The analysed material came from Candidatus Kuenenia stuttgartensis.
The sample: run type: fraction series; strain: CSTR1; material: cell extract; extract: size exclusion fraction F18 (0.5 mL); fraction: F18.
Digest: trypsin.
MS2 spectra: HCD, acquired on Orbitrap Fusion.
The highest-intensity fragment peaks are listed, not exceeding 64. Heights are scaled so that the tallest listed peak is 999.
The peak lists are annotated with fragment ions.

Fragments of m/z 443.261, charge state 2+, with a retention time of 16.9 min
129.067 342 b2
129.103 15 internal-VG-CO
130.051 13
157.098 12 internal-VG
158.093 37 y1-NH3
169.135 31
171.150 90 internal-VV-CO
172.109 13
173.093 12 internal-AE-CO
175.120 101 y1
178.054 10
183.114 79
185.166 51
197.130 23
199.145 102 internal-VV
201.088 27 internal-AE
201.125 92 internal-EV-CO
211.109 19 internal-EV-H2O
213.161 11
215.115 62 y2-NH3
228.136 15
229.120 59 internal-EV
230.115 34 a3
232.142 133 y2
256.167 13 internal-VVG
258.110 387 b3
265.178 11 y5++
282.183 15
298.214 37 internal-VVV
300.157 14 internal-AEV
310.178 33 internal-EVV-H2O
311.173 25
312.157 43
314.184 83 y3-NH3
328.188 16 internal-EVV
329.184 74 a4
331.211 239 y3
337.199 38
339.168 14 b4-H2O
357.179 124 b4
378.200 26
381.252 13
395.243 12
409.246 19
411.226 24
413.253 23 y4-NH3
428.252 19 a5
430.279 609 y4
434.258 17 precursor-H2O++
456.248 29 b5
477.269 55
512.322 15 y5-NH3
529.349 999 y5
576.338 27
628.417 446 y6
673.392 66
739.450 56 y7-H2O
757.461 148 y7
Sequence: GAEVVVVGR, probability 0.99
Chemical formula: C38H68N12O12; Monoisotopic mass: 884.5080 Da; Share of listed intensity explained: 88%; Bond coverage: 7 of 8; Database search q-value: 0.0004; Taxon: Kuenenia stuttgartiensis; Observed mass: 884.507 Da